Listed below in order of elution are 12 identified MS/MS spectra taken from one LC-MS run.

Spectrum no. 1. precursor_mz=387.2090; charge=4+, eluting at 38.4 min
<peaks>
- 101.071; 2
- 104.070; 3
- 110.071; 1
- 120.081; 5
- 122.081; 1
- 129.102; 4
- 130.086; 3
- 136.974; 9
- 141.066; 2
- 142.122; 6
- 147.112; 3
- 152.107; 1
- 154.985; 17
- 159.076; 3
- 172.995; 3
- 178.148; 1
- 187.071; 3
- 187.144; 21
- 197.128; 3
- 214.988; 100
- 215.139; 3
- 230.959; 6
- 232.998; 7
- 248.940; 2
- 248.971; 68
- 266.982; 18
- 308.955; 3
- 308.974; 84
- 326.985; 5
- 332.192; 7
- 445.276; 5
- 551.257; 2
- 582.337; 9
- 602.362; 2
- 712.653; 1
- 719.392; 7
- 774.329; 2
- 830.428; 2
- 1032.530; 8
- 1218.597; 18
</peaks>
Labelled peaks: 147.112 y1 +K, 332.192 y4 +GGA, 445.276 y5 +L, 582.337 y6 +H, 719.392 y7 +H, 1032.530 y10 +GQQ, 1218.597 y12 +GE, 215.139 b2 +LT, 129.102 y1-H2O, 130.086 y1-NH3, 830.428 y8-NH3, 197.128 b2-H2O, 187.144 a2, 101.071 immonium Q, 110.071 immonium H
Interpretation: LTIGEGQQHHLGGAK [confident]

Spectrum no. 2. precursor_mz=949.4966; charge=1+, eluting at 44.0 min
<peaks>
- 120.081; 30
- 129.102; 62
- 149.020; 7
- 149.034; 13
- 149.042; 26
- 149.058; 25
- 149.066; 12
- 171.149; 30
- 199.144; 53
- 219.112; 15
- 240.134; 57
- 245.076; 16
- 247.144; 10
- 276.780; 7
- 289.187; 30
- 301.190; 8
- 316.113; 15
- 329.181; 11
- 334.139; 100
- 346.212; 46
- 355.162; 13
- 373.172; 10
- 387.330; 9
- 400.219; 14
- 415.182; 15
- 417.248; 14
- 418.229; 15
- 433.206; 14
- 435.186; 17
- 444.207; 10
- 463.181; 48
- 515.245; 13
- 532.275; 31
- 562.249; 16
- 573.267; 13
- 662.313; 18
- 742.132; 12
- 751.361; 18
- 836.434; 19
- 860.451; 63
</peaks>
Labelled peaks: 289.187 y3 +KAA, 418.229 y4 +E, 751.361 y7 +FAD, 199.144 b2 +VV, 346.212 b3 +F, 417.248 b4 +A, 532.275 b5 +D, 860.451 b8 +EKA, 400.219 y4-H2O, 515.245 y5-H2O, 171.149 a2, 316.113 internal-ADE, 329.181 internal-EKA, 334.139 internal-FAD, 355.162 internal-DEK-H2O, 373.172 internal-DEK, 433.206 internal-VFAD, 444.207 internal-ADEK, 463.181 internal-FADE, 120.081 immonium F
Interpretation: VVFADEKAA [fairly confident]

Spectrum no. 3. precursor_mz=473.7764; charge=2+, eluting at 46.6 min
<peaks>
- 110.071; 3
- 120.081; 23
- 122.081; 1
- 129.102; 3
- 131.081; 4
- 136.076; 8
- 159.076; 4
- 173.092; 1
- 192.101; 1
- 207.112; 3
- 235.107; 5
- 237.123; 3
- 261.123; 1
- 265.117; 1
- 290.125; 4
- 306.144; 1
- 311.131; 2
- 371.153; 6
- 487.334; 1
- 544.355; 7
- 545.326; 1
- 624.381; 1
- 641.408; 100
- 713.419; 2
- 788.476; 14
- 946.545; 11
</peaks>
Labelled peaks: 487.334 y4, 544.355 y5 +G, 641.408 y6 +P, 788.476 y7 +F, 159.076 b2 +SA, 306.144 b3 +F, 624.381 y6-NH3, 131.081 a2, 946.545 precursor, 120.081 immonium F
Interpretation: SAFPGKRAL [fairly confident]

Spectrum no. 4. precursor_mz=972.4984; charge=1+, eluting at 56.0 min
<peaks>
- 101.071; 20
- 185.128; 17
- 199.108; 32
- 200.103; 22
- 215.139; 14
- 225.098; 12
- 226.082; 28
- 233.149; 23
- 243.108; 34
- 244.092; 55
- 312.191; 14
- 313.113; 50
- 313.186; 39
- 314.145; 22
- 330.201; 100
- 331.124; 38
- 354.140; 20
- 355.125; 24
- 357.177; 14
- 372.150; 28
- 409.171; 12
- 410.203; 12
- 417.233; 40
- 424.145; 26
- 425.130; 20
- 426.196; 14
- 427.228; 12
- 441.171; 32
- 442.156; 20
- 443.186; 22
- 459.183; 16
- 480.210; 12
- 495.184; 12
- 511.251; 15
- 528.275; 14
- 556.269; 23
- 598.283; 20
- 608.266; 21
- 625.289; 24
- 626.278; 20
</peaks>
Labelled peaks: 233.149 y2 +TL, 330.201 y3 +P, 417.233 y4 +S, 185.128 b2 +IA, 313.186 b3 +Q, 427.228 b4 +N, 556.269 b5 +E, 215.139 y2-H2O, 312.191 y3-H2O, 410.203 b4-NH3, 625.289 b6-H2O, 626.278 b6-NH3, 528.275 a5, 313.113 internal-NES-H2O, 314.145 internal-AQN, 331.124 internal-NES, 354.140 internal-QNE-H2O, 372.150 internal-QNE, 443.186 internal-AQNE, 459.183 internal-QNES, 101.071 immonium Q
Interpretation: IAQNESPTL [confident]

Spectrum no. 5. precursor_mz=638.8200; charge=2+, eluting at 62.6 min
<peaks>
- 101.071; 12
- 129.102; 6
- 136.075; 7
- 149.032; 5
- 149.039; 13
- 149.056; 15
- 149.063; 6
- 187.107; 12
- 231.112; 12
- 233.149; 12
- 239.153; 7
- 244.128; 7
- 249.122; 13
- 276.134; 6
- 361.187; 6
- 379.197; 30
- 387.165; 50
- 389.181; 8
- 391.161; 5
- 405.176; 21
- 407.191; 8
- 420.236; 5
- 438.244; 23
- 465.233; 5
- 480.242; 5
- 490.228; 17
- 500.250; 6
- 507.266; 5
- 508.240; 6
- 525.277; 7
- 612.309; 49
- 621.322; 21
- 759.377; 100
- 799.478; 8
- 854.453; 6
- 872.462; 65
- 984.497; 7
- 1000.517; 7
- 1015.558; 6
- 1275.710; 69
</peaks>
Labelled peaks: 438.244 y4, 525.277 y5 +S, 612.309 y6 +S, 759.377 y7 +F, 872.462 y8 +L, 1000.517 y9 +Q, 405.176 b3 +EFQ, 129.102 y1-H2O, 187.107 y2-NH3, 420.236 y4-H2O, 507.266 y5-H2O, 854.453 y8-H2O, 387.165 b3-H2O, 500.250 b4-H2O, 249.122 a2, 276.134 internal-FQ, 101.071 immonium Q
Interpretation: EFQLFSSPHGK [confident]

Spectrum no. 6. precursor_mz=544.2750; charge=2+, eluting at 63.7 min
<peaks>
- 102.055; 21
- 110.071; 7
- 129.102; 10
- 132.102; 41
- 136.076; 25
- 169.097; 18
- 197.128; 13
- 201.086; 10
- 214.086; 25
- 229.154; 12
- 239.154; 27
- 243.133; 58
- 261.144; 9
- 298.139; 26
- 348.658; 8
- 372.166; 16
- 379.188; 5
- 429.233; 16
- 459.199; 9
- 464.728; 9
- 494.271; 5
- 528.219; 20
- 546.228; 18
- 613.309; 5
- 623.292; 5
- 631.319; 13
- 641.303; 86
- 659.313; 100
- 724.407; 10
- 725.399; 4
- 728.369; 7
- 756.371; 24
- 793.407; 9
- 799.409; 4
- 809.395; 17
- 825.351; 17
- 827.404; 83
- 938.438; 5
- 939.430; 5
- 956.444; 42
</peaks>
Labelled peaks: 132.102 y1 +L, 261.144 y2 +E, 429.233 y4 +PA, 372.166 b3 +YAH, 459.199 b4 +S, 546.228 b5 +S, 659.313 b6 +L, 756.371 b7 +P, 827.404 b8 +A, 956.444 b9 +E, 243.133 y2-H2O, 528.219 b5-H2O, 641.303 b6-H2O, 809.395 b8-H2O, 938.438 b9-H2O, 631.319 a6, 728.369 a7, 799.409 a8, 169.097 internal-PA, 201.086 internal-AE, 298.139 internal-PAE, 102.055 immonium E, 110.071 immonium H, 136.076 immonium Y
Interpretation: YAHSSLPAEL [confident]

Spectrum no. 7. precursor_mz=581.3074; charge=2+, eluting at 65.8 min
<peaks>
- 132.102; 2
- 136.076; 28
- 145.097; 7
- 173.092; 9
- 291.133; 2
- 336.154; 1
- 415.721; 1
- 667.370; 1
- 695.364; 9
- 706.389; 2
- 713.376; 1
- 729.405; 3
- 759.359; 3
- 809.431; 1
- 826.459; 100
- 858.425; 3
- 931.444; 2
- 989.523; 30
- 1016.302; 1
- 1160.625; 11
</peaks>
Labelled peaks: 132.102 y1 +L, 729.405 y6, 826.459 y7 +P, 989.523 y8 +Y, 173.092 b2 +TA, 336.154 b3 +Y, 931.444 b8, 809.431 y7-NH3, 145.097 a2, 695.364 internal-PNRPMV, 136.076 immonium Y
Interpretation: TAYPNRPMVL [confident]

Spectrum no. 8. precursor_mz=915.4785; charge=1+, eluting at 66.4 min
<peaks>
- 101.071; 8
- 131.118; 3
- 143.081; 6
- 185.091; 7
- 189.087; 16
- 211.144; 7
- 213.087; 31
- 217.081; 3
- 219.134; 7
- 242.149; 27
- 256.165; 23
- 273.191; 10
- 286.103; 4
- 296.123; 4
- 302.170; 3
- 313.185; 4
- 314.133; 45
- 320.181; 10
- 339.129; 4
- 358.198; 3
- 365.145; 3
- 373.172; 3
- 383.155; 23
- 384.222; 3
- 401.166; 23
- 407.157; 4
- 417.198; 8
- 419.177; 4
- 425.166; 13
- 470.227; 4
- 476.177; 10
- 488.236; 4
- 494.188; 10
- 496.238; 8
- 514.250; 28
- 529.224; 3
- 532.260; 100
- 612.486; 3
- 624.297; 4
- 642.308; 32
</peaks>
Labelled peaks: 219.134 y2 +SL, 320.181 y3 +T, 532.260 y5 +PD, 143.081 b2 +AA, 256.165 b3 +I, 384.222 b4 +Q, 302.170 y3-H2O, 417.198 y4-H2O, 514.250 y5-H2O, 642.308 y6-H2O, 185.091 internal-PD-CO, 189.087 internal-TS, 213.087 internal-PD, 217.081 internal-DT, 242.149 internal-IQ, 296.123 internal-PDT-H2O, 313.185 internal-AIQ, 314.133 internal-PDT, 401.166 internal-PDTS, 101.071 immonium Q
Interpretation: AAIQPDTSL [fairly confident]

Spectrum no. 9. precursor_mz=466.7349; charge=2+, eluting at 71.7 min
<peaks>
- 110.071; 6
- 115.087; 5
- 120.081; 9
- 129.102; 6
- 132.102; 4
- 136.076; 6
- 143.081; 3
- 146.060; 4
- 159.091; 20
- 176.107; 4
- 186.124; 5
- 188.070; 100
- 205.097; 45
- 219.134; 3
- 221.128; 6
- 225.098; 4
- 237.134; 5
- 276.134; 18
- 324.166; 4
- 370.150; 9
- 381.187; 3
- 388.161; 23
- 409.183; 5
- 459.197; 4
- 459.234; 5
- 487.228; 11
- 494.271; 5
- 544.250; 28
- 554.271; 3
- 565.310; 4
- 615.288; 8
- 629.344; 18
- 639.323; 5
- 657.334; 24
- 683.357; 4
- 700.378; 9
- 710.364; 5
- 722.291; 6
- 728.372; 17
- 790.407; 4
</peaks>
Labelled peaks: 205.097 y1 +W, 276.134 y2 +A, 388.161 b3 +YSH, 487.228 b4 +V, 544.250 b5 +G, 657.334 b6 +I, 728.372 b7 +A, 370.150 b3-H2O, 639.323 b6-H2O, 710.364 b7-H2O, 459.234 a4, 629.344 a6, 700.378 a7, 225.098 internal-SH, 237.134 internal-HV, 324.166 internal-SHV, 381.187 internal-SHVG, 110.071 immonium H, 136.076 immonium Y, 159.091 immonium W
Interpretation: YSHVGIAW [fairly confident]

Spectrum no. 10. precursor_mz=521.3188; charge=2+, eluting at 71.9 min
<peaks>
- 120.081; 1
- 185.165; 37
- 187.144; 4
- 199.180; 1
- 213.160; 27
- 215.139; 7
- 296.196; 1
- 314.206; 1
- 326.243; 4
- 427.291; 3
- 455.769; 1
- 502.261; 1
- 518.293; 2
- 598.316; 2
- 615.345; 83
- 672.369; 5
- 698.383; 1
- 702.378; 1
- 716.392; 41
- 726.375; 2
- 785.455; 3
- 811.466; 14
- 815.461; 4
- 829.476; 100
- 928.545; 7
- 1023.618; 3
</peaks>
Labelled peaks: 518.293 y4, 615.345 y5 +P, 716.392 y6 +T, 829.476 y7 +L, 928.545 y8 +V, 213.160 b2 +LV, 326.243 b3 +L, 427.291 b4 +T, 455.769 b8(2+), 598.316 y5-NH3, 698.383 y6-H2O, 811.466 y7-H2O, 185.165 a2, 187.144 internal-LT-CO, 215.139 internal-LT, 296.196 internal-VLT-H2O, 314.206 internal-VLT
Interpretation: LVLTPTREL [confident]

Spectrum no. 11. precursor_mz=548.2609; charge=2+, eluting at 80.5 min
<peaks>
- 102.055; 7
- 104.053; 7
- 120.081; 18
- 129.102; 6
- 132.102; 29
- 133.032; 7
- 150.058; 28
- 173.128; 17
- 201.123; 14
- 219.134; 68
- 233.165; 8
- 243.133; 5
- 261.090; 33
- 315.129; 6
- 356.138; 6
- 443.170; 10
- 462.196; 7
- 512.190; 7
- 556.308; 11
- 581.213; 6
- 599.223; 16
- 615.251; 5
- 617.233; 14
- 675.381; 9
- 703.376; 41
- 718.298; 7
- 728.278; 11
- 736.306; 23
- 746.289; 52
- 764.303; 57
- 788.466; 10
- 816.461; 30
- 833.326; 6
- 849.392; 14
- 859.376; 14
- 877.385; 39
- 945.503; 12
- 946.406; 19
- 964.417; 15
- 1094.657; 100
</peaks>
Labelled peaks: 132.102 y1 +L, 219.134 y2 +S, 356.138 b3 +MSH, 443.170 b4 +S, 617.233 b6 +SS, 764.303 b7 +F, 877.385 b8 +L, 964.417 b9 +S, 201.123 y2-H2O, 512.190 b5-H2O, 599.223 b6-H2O, 746.289 b7-H2O, 859.376 b8-H2O, 946.406 b9-H2O, 736.306 a7, 849.392 a8, 104.053 immonium M, 120.081 immonium F
Interpretation: MSHSSSFLSL [confident]

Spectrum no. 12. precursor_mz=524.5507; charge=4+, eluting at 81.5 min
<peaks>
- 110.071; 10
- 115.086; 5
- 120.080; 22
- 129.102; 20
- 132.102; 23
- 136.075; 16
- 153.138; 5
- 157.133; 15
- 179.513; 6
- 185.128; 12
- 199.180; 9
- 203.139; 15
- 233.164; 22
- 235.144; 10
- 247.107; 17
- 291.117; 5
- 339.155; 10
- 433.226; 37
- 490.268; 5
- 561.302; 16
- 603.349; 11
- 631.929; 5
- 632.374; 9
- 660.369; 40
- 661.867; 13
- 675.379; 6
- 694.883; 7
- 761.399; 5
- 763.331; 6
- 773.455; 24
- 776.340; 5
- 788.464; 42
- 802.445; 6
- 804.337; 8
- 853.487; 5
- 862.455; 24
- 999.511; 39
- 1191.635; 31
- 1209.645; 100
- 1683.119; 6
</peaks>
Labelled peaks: 761.399 y7, 862.455 y8 +T, 999.511 y9 +H, 1209.645 y11 +PL, 661.867 y12(2+) +I, 675.379 y18(3+), 561.302 b5, 660.369 b6 +V, 773.455 b7 +I, 129.102 y1-H2O, 1191.635 y11-H2O, 632.374 a6, 490.268 internal-VKDF, 110.071 immonium H, 120.080 immonium F
Interpretation: AVKDFVIIPLHTTPETSVK [fairly confident]

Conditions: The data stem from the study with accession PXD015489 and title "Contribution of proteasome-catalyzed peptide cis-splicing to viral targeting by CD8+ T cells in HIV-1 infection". Sample origin: Homo sapiens. Sample conditions: strain: CD4.221 HLA-C*03:03 transfectant; material: B cell line cells; treatment: HIV-1 NL4-3 infection; extract: HLA class I-bound peptides (W6/32 immunoprecipitation). The peptides went into the measurement without being digested by a protease. Recorded on Orbitrap Fusion Lumos.